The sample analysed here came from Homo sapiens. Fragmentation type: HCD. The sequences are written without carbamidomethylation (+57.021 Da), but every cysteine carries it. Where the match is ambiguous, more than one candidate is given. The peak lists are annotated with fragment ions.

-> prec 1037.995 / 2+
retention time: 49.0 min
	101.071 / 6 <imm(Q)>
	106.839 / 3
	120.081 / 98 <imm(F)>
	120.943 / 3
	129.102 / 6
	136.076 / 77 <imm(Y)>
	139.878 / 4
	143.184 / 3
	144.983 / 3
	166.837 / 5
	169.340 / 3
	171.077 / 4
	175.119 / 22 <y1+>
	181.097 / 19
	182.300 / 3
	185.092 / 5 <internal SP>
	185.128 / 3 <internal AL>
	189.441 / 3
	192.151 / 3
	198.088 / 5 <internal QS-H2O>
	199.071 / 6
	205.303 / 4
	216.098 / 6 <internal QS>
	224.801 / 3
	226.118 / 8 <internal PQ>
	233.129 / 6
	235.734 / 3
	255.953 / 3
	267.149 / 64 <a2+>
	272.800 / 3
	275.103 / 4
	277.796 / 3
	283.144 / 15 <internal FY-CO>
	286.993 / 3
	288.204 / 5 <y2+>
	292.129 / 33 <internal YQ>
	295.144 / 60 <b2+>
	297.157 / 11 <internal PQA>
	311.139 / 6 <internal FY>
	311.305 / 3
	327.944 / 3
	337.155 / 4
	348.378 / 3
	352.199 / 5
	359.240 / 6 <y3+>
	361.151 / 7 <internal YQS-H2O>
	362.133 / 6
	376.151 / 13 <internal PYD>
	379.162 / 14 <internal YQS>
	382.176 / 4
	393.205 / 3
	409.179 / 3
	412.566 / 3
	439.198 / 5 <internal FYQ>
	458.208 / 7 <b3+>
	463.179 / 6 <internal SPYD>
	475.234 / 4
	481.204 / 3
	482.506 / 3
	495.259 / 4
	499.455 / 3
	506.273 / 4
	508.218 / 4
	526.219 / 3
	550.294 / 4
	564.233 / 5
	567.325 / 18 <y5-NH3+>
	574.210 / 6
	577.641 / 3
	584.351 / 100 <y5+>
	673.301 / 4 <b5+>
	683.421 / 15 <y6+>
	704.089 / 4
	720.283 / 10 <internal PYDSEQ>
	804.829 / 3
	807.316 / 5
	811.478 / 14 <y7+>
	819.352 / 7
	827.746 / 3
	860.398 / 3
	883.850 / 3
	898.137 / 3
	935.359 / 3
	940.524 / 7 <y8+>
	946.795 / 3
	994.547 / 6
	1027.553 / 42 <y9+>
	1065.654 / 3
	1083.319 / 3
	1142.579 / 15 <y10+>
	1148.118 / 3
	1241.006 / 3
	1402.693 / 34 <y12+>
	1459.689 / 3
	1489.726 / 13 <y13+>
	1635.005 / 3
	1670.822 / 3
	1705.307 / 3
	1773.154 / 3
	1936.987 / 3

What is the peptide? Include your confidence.
1. FFYQSPYDSEQVPQALR (confidence 99%)

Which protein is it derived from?
Neutrophil cytosol factor 4 (NCF4, Q15080), residues 132 to 148.

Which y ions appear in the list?
y1, y2, y3, y5, y6, y7, y8, y9, y10, y12 and y13.

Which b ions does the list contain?
b2, b3 and b5.

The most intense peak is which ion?
The identity of the m/z 584.351 peak is y5+: the last 5 residues (PQALR), charge 1+.